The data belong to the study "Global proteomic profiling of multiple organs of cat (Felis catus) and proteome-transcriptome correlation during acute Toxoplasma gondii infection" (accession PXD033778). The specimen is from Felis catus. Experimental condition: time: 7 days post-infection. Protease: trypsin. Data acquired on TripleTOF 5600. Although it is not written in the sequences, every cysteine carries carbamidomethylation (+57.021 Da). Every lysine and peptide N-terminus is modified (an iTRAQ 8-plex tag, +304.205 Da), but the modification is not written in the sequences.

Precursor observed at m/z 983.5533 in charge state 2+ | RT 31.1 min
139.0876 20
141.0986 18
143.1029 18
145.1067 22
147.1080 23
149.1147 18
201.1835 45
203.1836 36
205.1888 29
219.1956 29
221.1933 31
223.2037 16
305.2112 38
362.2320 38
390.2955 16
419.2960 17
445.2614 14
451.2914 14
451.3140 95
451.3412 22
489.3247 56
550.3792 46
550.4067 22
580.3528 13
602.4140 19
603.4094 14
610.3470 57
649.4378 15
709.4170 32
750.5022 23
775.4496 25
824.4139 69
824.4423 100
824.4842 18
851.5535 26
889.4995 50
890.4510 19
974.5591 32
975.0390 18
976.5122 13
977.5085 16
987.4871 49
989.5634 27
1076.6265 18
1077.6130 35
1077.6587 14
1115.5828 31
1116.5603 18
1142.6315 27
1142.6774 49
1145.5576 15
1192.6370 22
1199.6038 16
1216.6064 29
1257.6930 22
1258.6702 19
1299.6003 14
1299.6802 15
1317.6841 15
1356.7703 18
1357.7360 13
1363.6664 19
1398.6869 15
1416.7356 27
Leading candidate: GTFVDYQTTVVK
P(correct): 99%
Mods: only the fixed ones
Protein: Talin 2 (TLN2, A0ABI7ZL41)
Measured neutral mass: 1965.092 Da
Matched peaks: 305.2112 = cleaved tag; 362.2320 = b1; 451.3140 = y1; 550.3792 = y2; 610.3470 = b3; 709.4170 = b4; 750.5022 = y4; 824.4423 = b5; 851.5535 = y5; 974.5591 = parent-H2O²⁺; 975.0390 = parent-NH3²⁺; 1115.5828 = b7; 1142.6774 = y7; 1199.6038 = b8-NH3; 1216.6064 = b8; 1257.6930 = y8; 1317.6841 = b9; 1356.7703 = y9; 1416.7356 = b10